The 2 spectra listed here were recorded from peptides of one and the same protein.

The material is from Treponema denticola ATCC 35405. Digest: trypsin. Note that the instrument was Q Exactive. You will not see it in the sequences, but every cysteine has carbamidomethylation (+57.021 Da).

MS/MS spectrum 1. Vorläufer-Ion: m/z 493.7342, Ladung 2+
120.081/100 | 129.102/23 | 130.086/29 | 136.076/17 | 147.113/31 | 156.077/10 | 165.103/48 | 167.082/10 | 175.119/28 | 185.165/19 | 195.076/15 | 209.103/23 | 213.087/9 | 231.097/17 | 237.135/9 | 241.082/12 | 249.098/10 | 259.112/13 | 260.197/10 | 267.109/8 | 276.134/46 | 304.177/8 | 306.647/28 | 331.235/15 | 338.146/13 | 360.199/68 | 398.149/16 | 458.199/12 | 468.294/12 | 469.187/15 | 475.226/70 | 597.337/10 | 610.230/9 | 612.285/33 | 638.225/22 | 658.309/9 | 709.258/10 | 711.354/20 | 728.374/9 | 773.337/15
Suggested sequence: EEMEHALK
Estimated probability: 0.99
Matched peaks:
- y(1)-H2O, 129.10
- y(1)-NH3, 130.09
- y(1), 147.11
- a(2), 231.10
- b(2)-H2O, 241.08
- y(2), 260.20
- y(3), 331.24
- int. EHA, 338.15
- int. MEH, 398.15
- y(4), 468.29
- int. MEHA, 469.19
- y(5), 597.34
- b(5)-H2O, 638.23
- b(6)-H2O, 709.26
- y(6)-NH3, 711.35
- y(6), 728.37

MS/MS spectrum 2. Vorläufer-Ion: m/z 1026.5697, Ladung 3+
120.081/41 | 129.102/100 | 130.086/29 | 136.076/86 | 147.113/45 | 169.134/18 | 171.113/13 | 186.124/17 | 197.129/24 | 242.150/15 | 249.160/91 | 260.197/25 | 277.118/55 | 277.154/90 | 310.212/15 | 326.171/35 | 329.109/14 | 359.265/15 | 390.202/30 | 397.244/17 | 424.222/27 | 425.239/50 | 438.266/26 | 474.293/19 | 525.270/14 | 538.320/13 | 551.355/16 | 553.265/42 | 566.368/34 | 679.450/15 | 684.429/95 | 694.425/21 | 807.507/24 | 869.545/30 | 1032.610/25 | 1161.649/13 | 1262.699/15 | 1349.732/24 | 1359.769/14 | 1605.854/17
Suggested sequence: YLFEIGAKPVLGAIGAQSTEYGKPIDVIK
Estimated probability: 0.99
Matched peaks:
- immonium F, 120.08
- y(1)-H2O, 129.10
- y(1)-NH3, 130.09
- immonium Y, 136.08
- y(1), 147.11
- int. PV-CO, 169.13
- int. IG, 171.11
- int. GK, 186.12
- int. PV, 197.13
- int. IGA, 242.15
- a(2), 249.16
- y(2), 260.20
- int. FE, 277.12
- b(2), 277.15
- int. PVL, 310.21
- int. PID, 326.17
- y(3), 359.27
- int. LFE, 390.20
- b(3), 424.22
- int. PIDV, 425.24
- y(4), 474.29
- a(4), 525.27
- int. PIDVI, 538.32
- int. PVLGAI, 551.36
- b(4), 553.27
- y(6), 684.43
- y(8), 869.55
- y(9), 1032.61
- y(10), 1161.65
- y(11), 1262.70
- y(12), 1349.73
- b(13), 1359.77
- y(15), 1605.85

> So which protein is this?
Ferritin (TDE_0449, Q73QJ4).

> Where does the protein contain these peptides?
EEMEHALK (48-55), YLFEIGAKPVLGAIGAQSTEYGKPIDVIK (59-87).

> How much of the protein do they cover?
Residues covered: 37; residues in the protein: 160; coverage: 23%.